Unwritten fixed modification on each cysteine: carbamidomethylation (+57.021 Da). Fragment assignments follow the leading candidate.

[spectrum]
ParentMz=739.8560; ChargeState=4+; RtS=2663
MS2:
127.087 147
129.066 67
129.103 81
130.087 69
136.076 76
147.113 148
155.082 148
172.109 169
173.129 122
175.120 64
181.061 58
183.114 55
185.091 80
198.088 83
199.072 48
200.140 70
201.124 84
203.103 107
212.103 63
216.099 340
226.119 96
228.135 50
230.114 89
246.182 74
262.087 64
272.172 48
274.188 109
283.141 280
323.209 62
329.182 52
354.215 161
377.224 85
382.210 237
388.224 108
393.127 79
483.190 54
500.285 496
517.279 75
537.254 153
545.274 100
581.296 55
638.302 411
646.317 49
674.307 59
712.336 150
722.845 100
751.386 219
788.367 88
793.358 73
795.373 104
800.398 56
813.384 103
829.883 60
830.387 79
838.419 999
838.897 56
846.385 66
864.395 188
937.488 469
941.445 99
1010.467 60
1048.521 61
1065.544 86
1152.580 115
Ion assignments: 147.113 [y1 +K], 246.182 [y2 +V], 377.224 [y3 +M], 537.254 [y4 +C], 638.302 [y5 +T], 751.386 [y6 +I], 838.419 [y7 +S], 937.488 [y8 +V], 1065.544 [y9 +Q], 1152.580 [y10 +S], 155.082 [b2 +GP], 283.141 [b3 +Q], 382.210 [b4 +V], 545.274 [b5 +Y], 646.317 [b6 +T], 793.358 [b7 +M[+15.9949]], 864.395 [b8 +A], 722.845 [b13++], 788.367 [b14++ +M], 838.897 [b15++ +T], 1010.467 [b18++ +QSQ], 129.103 [y1-H2O], 130.087 [y1-NH3], 1048.521 [y9-NH3], 941.445 [y16-NH3++], 800.398 [b8-CH4SO], 846.385 [b8-H2O], 829.883 [b15-H2O++], 127.087 [a2], 354.215 [a4], 517.279 [a5], 173.129 [int. SI-CO], 183.114 [int. SI-H2O], 198.088 [int. QS-H2O], 200.140 [int. QV-CO], 201.124 [int. SI], 212.103 [int. TQ-H2O], 216.099 [int. QS], 226.119 [int. PQ], 228.135 [int. QV], 230.114 [int. TQ], 262.087 [int. TC], 323.209 [int. PPK], 393.127 [int. TCM], 483.190 [int. YTM[+15.9949]A], 581.296 [int. PPKEE], 712.336 [int. PPKEEM], 136.076 [immonium Y], 830.387 [b15-H2O++ M+1]
Peptide matches:
1. GPQVYTM[+15.9949]APPKEEMTQSQVSITCMVK 0.99
PTMs: oxidation on M7 | Chemical formula: C125H206N32O42S4 | Calculated monoisotopic mass: 2955.3850 Da | Precursor mass error: +3.3 ppm | Explained intensity: 80% | Bonds covered: 20 of 25 | Order not fixed by the main ion series: G1-P2, P9-E13

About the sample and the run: Source species: Homo sapiens. Protein cleavage by trypsin. Acquired on Q Exactive with HCD.